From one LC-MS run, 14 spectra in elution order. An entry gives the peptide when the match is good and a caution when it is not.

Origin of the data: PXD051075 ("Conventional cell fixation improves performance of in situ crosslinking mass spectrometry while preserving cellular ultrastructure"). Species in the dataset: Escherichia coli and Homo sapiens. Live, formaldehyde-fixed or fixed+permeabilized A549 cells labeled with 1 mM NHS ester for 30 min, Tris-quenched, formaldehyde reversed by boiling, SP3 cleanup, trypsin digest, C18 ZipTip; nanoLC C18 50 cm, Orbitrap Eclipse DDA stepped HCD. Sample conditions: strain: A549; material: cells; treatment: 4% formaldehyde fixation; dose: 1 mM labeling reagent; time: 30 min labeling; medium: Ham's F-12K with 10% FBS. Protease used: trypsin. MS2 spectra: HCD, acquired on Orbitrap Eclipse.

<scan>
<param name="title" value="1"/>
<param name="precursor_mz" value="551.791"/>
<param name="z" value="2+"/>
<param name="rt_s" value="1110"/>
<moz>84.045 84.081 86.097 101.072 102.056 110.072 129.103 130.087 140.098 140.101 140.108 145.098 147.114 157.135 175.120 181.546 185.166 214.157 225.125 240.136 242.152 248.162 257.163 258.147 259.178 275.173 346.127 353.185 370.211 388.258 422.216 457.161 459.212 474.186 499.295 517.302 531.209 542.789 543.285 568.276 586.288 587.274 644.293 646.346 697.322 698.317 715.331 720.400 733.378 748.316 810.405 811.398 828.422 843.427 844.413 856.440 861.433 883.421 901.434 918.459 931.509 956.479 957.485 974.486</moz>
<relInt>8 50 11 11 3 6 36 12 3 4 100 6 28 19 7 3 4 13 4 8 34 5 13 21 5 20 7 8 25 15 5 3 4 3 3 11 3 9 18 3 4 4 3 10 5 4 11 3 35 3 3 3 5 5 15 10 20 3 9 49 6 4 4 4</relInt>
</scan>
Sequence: [Propionyl]-KGQSEEIQK
Reliability: 0.90
Marked peaks: 147.114: y1+ | 275.173: y2+ | 388.258: y3+ | 517.302: y4+ | 646.346: y5+ | 733.378: y6+ | 861.433: y7+ | 918.459: y8+ | 242.152: b2+ | 370.211: b3+ | 586.288: b5+ | 715.331: b6+ | 828.422: b7+ | 956.479: b8+ | 129.103: y1-H2O+ | 130.087: y1-NH3+ | 257.163: y2-H2O+ | 258.147: y2-NH3+ | 499.295: y4-H2O+ | 843.427: y7-H2O+ | 844.413: y7-NH3+ | 422.216: y7-H2O++ | 901.434: y8-NH3+ | 225.125: b2-NH3+ | 353.185: b3-NH3+ | 568.276: b5-H2O+ | 697.322: b6-H2O+ | 810.405: b7-H2O+ | 811.398: b7-NH3+ | 157.135: a1+ | 214.157: a2+ | 542.789: prec-H2O++ | 543.285: prec-NH3++ | 346.127: internal SEE | 459.212: internal SEEI | 474.186: internal QSEE | 84.045: imm(E-H2O) | 84.081: imm(K-NH3) | 86.097: imm(L/I) | 101.072: imm(Q) | 102.056: imm(E) | 957.485: b8+ isotope

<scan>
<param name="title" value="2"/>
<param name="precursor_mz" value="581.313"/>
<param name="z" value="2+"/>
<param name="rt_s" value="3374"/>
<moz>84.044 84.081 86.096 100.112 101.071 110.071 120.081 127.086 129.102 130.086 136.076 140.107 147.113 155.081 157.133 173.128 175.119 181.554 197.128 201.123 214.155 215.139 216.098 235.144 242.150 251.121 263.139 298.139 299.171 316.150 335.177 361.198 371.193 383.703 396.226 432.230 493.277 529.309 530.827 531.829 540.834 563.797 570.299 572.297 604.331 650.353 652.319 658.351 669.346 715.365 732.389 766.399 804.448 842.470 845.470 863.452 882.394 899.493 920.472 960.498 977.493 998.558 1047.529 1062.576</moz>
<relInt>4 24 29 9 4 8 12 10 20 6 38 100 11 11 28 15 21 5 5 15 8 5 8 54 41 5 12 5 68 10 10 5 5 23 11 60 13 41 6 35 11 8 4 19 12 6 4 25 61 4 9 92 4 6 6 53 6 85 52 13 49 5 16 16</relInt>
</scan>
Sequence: K[Propionyl]GGPPPPNWR
Reliability: 0.75
Alternatives: [Propionyl]-KGGPPPPNWR, 0.10
Too few site-determining ions to place the modification firmly.
Marked peaks under the best match: 175.119: y1+ | 361.198: y2+ | 572.297: y4+ | 669.346: y5+ | 335.177: y5++ | 766.399: y6+ | 383.703: y6++ | 863.452: y7+ | 432.230: y7++ | 920.472: y8+ | 977.493: y9+ | 242.150: b2+ | 299.171: b3+ | 396.226: b4+ | 493.277: b5+ | 652.319: y5-NH3+ | 157.133: a1+ | 214.155: a2+ | 127.086: internal GP-CO | 155.081: internal GP

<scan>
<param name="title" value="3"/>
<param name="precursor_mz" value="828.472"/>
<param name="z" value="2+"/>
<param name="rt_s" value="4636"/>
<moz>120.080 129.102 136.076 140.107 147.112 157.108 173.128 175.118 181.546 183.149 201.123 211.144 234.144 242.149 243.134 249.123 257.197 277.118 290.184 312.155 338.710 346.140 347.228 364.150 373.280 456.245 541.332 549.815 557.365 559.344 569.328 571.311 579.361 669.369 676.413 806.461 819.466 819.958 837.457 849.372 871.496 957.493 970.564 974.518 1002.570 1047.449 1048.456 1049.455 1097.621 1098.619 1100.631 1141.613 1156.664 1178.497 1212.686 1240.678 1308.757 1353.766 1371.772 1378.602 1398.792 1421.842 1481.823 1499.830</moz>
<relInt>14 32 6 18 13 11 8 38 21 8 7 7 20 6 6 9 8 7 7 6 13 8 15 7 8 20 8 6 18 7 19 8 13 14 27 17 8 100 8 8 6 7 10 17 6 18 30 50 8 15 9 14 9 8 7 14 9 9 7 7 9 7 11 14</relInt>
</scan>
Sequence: RQQQLTAMK[Propionyl]VIQR
Reliability: 0.45
Alternatives: RQQQLTAMK[Propionyl]VLQR, 0.45
I/L variants: identical fragment masses.
Marked peaks under the best match: 175.118: y1+ | 1002.570: y8+ | 1371.772: y11+ | 1499.830: y12+ | 957.493: b8+ | 1141.613: b9+ | 571.311: b9++ | 1240.678: b10+ | 1353.766: b11+ | 1481.823: b12+ | 157.108: y1-H2O+ | 549.815: y9-NH3++ | 1212.686: a10+ | 819.466: prec-H2O++ | 819.958: prec-NH3++

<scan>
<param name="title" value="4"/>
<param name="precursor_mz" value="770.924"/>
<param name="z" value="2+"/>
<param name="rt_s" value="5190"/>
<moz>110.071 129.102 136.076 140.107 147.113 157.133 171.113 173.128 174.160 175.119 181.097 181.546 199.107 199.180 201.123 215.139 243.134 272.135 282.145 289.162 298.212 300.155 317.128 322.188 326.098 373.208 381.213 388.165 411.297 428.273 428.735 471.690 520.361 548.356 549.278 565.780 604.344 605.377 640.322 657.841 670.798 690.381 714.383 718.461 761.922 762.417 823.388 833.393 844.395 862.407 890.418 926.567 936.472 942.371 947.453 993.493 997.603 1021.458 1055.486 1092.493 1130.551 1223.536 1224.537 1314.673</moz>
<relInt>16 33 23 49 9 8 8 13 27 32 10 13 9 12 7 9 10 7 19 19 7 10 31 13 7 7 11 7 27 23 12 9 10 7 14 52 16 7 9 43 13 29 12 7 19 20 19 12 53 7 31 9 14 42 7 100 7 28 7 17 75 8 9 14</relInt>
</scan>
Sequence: ILK[Propionyl]HGINC[Carbamidomethyl]FINR
Reliability: 0.90
Marked peaks: 175.119: y1+ | 289.162: y2+ | 823.388: y6+ | 936.472: y7+ | 993.493: y8+ | 1130.551: y9+ | 565.780: y9++ | 1314.673: y10+ | 657.841: y10++ | 714.383: y11++ | 411.297: b3+ | 548.356: b4+ | 605.377: b5+ | 718.461: b6+ | 272.135: y2-NH3+ | 199.180: a2+ | 520.361: a4+ | 761.922: prec-H2O++ | 762.417: prec-NH3++ | 171.113: internal GI | 298.212: internal LK[Propionyl] | 322.188: internal K[Propionyl]H | 388.165: internal INC[Carbamidomethyl] | 110.071: imm(H)

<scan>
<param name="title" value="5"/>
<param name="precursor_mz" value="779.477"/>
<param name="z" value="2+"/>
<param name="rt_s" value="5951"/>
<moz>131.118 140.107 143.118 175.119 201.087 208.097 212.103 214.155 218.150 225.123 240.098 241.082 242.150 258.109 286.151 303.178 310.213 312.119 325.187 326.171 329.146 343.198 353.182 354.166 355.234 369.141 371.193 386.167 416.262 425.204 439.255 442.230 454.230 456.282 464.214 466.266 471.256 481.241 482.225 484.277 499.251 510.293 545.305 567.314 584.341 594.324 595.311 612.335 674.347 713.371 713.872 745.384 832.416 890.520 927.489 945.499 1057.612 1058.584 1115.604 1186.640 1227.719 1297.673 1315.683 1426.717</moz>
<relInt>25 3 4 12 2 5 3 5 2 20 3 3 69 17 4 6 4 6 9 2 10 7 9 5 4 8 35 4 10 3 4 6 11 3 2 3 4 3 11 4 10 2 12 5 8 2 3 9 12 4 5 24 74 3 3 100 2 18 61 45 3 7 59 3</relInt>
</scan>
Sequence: not identified

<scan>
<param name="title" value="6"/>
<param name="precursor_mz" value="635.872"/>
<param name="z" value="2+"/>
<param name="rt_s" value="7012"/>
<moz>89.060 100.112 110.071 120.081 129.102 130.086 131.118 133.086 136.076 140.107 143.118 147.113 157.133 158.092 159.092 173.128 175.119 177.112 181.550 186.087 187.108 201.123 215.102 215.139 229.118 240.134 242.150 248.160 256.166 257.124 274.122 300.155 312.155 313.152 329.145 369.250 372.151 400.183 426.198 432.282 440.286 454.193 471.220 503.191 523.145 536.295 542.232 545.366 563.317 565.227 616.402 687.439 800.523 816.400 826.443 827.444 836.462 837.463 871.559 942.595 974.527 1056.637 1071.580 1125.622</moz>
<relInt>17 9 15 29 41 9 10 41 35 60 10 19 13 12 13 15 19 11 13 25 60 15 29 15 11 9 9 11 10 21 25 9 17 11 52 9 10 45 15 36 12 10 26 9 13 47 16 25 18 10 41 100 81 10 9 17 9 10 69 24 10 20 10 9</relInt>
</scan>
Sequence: DVNAAIAAIK[Propionyl]TK
Reliability: 0.90
Marked peaks: 147.113: y1+ | 248.160: y2+ | 432.282: y3+ | 545.366: y4+ | 616.402: y5+ | 687.439: y6+ | 800.523: y7+ | 871.559: y8+ | 942.595: y9+ | 1056.637: y10+ | 215.102: b2+ | 329.145: b3+ | 400.183: b4+ | 471.220: b5+ | 129.102: y1-H2O+ | 130.086: y1-NH3+ | 454.193: b5-NH3+ | 187.108: a2+ | 158.092: internal NA-CO | 186.087: internal NA | 256.166: internal AAI | 257.124: internal NAA | 369.250: internal AIK[Propionyl] | 440.286: internal AAIK[Propionyl]

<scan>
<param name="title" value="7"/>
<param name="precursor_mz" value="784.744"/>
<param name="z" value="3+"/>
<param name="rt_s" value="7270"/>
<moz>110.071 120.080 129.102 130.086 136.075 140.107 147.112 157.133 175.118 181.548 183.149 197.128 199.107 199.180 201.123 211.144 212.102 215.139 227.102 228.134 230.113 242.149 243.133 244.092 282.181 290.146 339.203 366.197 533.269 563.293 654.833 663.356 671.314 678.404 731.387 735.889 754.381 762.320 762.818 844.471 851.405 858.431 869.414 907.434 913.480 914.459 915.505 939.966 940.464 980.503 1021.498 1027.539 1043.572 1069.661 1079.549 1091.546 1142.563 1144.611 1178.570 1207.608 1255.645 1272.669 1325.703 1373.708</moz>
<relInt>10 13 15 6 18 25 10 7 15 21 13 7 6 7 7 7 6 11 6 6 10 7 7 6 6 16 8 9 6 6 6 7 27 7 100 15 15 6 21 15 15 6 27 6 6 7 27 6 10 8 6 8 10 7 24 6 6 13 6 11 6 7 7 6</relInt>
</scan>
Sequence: HGYEK[Propionyl]PTPIQTQAIPAIMSGR picked at isotope +1
Reliability: 0.90
Marked peaks: 175.118: y1+ | 563.293: y5+ | 731.387: y7+ | 366.197: y7++ | 844.471: y8+ | 915.505: y9+ | 1043.572: y10+ | 1144.611: y11+ | 1272.669: y12+ | 671.314: b5+ | 869.414: b7+ | 1079.549: b9+ | 1207.608: b10+ | 654.833: b11++ | 754.381: b13++ | 1255.645: y12-NH3+ | 851.405: b7-H2O+ | 183.149: internal PI-CO | 199.107: internal PT | 211.144: internal PI | 212.102: internal QT-H2O | 230.113: internal QT | 242.149: internal IQ | 282.181: internal K[Propionyl]P | 339.203: internal PIQ | 110.071: imm(H) | 136.075: imm(Y)

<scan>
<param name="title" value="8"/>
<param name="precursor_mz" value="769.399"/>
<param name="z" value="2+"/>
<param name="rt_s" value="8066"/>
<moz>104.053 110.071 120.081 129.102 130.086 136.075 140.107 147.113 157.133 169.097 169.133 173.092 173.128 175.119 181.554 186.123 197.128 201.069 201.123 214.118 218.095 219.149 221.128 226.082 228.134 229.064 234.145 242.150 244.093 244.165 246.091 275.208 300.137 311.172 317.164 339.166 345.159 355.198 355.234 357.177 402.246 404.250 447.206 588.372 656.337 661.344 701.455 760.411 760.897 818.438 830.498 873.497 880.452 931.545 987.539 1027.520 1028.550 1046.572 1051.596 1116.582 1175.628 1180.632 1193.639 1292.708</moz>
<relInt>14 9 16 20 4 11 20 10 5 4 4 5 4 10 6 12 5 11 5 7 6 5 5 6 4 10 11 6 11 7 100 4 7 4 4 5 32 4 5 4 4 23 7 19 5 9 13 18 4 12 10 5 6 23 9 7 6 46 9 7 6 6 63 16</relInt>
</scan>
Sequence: MNVFDTELK[Propionyl]GLSK
Reliability: 0.90
Marked peaks: 147.113: y1+ | 234.145: y2+ | 404.250: y4+ | 588.372: y5+ | 701.455: y6+ | 830.498: y7+ | 931.545: y8+ | 1046.572: y9+ | 1193.639: y10+ | 1292.708: y11+ | 246.091: b2+ | 345.159: b3+ | 129.102: y1-H2O+ | 130.086: y1-NH3+ | 1175.628: y10-H2O+ | 229.064: b2-NH3+ | 218.095: a2+ | 317.164: a3+ | 173.128: internal LS-CO | 186.123: internal NV-CO | 201.123: internal LS | 214.118: internal NV | 242.150: internal K[Propionyl]G | 355.234: internal LK[Propionyl]G | 104.053: imm(M) | 120.081: imm(F)

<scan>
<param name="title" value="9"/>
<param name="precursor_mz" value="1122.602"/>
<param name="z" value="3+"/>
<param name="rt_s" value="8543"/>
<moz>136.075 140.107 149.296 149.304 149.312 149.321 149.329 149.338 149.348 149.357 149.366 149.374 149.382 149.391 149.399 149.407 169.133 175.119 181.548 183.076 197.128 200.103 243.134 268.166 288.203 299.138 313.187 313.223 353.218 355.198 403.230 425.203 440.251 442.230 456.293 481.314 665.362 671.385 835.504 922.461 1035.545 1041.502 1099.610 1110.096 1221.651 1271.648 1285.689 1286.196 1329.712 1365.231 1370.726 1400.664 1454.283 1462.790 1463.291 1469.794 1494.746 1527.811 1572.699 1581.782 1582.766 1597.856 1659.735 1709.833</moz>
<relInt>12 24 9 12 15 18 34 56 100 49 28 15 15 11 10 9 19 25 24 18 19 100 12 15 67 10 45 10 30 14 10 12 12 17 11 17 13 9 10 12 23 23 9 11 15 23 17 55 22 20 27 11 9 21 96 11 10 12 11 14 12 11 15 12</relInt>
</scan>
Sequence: AQLEPVASPAK[Propionyl]KPK[Propionyl]VQSGSESVIQEYVDLR
Reliability: 0.15
Alternatives: AQLEPVASPAKK[Propionyl]PK[Propionyl]VQSGSESVIQEYVDLR, 0.10; AQLEPVASPAK[Propionyl]K[Propionyl]PKVQSGSESVIQEYVDLR, 0.10
Too few site-determining ions to place the modification firmly.
Marked peaks under the best match: 175.119: y1+ | 288.203: y2+ | 403.230: y3+ | 665.362: y5+ | 922.461: y7+ | 1035.545: y8+ | 1221.651: y10+ | 1494.746: y13+ | 1581.782: y14+ | 1709.833: y15+ | 1285.689: y22++ | 1462.790: y26++ | 200.103: b2+ | 313.187: b3+ | 442.230: b4+ | 1454.283: y26-NH3++ | 183.076: b2-NH3+ | 425.203: b4-NH3+ | 268.166: internal PVA | 353.218: internal PAK[Propionyl] | 355.198: internal PVAS | 440.251: internal SPAK[Propionyl] | 481.314: internal PAK[Propionyl]K | 136.075: imm(Y)

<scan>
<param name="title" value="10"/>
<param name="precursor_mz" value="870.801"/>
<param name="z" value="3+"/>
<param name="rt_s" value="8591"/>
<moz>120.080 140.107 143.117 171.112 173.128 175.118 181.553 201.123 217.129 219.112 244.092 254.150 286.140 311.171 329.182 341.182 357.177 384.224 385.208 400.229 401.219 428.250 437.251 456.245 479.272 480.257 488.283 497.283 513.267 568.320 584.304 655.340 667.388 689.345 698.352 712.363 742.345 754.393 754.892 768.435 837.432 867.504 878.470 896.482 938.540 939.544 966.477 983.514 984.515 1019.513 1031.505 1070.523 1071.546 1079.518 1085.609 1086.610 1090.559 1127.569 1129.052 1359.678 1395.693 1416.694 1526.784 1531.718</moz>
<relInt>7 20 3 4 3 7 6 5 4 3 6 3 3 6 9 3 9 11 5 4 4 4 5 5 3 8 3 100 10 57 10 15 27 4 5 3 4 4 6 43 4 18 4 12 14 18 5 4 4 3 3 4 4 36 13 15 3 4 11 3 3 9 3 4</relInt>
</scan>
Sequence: GAAK[Propionyl]EAAGK[Propionyl]SSGPTSLFAVTVAPPGAR
Reliability: 0.85
Marked peaks: 175.118: y1+ | 400.229: y4+ | 497.283: y5+ | 568.320: y6+ | 667.388: y7+ | 768.435: y8+ | 867.504: y9+ | 938.540: y10+ | 1085.609: y11+ | 384.224: b4+ | 513.267: b5+ | 584.304: b6+ | 655.340: b7+ | 712.363: b8+ | 896.482: b9+ | 983.514: b10+ | 1127.569: b12+ | 480.257: y5-NH3+ | 878.470: b9-H2O+ | 754.393: b16-H2O++ | 143.117: internal AV-CO | 171.112: internal AV | 173.128: internal SL-CO | 201.123: internal SL | 219.112: internal FA | 286.140: internal PTS | 311.171: internal GK[Propionyl]S-H2O | 329.182: internal GK[Propionyl]S | 385.208: internal AK[Propionyl]E | 456.245: internal AAK[Propionyl]E | 120.080: imm(F) | 754.892: b16-H2O++ isotope | 984.515: b10+ isotope | 1086.610: y11+ isotope

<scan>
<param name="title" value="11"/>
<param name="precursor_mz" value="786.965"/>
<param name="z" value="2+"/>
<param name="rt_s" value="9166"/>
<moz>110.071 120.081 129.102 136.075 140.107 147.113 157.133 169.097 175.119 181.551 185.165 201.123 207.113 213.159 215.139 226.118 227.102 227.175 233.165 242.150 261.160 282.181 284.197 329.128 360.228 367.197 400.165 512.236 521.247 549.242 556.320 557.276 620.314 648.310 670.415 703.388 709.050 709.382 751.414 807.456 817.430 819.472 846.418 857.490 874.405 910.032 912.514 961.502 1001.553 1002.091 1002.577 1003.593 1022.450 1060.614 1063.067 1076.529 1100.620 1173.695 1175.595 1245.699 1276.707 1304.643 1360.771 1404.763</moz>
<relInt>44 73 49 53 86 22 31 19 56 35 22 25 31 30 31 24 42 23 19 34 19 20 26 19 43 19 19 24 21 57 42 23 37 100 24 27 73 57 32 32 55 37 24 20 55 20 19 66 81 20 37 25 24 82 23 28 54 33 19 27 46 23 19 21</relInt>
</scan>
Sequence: LVFLVK[Propionyl]NFPVGQR
Reliability: 0.90
Marked peaks: 175.119: y1+ | 556.320: y5+ | 703.388: y6+ | 817.430: y7+ | 1001.553: y8+ | 1100.620: y9+ | 1360.771: y11+ | 213.159: b2+ | 360.228: b3+ | 185.165: a2+ | 120.081: imm(F)

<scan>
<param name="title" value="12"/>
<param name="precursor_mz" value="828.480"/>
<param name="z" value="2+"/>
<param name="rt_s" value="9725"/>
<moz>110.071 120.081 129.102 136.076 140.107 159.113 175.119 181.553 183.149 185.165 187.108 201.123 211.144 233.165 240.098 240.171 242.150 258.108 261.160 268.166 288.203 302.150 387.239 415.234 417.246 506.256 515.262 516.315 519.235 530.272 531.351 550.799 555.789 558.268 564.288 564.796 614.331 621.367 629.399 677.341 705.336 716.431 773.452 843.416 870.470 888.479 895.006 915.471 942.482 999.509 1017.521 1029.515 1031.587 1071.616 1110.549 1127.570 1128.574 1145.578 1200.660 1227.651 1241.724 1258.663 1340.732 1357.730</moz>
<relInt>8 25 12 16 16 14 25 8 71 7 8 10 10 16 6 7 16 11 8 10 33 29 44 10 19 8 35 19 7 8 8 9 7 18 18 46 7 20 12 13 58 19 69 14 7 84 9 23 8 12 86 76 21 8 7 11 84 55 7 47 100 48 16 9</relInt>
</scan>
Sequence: FGPIPLGSLGWK[Propionyl]TVK
Reliability: 0.35
Alternatives: FGPIPLGSLGWKTVK[Propionyl], 0.05
Too few site-determining ions to place the modification firmly.
Marked peaks under the best match: 531.351: y4+ | 1031.587: y9+ | 1241.724: y11+ | 621.367: y11++ | 302.150: b3+ | 415.234: b4+ | 129.102: y1-H2O+ | 387.239: a4+ | 120.081: imm(F)

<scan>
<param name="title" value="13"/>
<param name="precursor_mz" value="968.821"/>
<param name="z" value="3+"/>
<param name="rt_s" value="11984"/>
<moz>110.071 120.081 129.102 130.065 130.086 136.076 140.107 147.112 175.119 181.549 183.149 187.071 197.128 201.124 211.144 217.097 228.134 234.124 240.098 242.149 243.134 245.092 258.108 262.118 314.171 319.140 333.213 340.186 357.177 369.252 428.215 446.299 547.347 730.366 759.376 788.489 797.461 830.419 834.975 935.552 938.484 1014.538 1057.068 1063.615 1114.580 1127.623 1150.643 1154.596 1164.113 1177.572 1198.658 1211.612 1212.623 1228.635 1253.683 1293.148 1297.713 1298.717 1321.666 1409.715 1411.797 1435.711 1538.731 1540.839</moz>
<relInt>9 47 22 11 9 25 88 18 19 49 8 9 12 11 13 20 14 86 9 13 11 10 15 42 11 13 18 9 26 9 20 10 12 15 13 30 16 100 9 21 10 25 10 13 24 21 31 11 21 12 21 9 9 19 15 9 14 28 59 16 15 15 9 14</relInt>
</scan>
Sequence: NFGEEVDDESLKELFSQ[Deamidated]FGK[Propionyl]TLSVK picked at isotope +1
Reliability: 0.20
Alternatives: NFGEEVDDESLKELFSQFGK[Propionyl]TLSVK picked at isotope +2, 0.20
A deamidated peptide is hard to tell from a heavier isotope of the unmodified one.
Marked peaks under the best match: 147.112: y1+ | 333.213: y3+ | 446.299: y4+ | 547.347: y5+ | 788.489: y7+ | 935.552: y8+ | 1298.717: y11+ | 1411.797: y12+ | 1540.839: y13+ | 834.975: y14++ | 1057.068: y18++ | 1114.580: y19++ | 1164.113: y20++ | 1228.635: y21++ | 1293.148: y22++ | 1321.666: y23++ | 262.118: b2+ | 319.140: b3+ | 129.102: y1-H2O+ | 130.086: y1-NH3+ | 245.092: b2-NH3+ | 234.124: a2+ | 120.081: imm(F)

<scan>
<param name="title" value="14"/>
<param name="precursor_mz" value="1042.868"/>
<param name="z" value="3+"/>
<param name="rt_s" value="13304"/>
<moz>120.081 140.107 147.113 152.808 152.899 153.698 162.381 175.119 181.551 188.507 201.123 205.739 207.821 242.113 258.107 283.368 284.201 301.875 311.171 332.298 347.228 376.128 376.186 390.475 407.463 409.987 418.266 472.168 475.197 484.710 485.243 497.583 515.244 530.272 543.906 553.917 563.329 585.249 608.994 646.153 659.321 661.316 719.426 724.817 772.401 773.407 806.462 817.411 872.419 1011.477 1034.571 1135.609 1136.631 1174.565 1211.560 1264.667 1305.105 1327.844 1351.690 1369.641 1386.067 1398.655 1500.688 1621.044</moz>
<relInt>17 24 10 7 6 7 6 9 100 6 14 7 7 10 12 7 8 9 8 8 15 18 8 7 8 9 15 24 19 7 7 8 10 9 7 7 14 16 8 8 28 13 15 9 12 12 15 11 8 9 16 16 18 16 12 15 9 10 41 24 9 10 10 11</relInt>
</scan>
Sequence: C[Carbamidomethyl]SQVK[Carbamidomethyl]LGSAADFLLDISETDLSSLTASIK
Reliability: 0.65
Marked peaks: 147.113: y1+ | 347.228: y3+ | 418.266: y4+ | 719.426: y7+ | 806.462: y8+ | 1034.571: y10+ | 1135.609: y11+ | 1264.667: y12+ | 1351.690: y13+ | 376.128: b3+ | 475.197: b4+ | 773.407: b6+ | 530.272: b10++ | 1174.565: b11+ | 661.316: b12++ | 201.123: y4-NH3++ | 258.107: internal AAD | 376.186: internal DFL | 120.081: imm(F)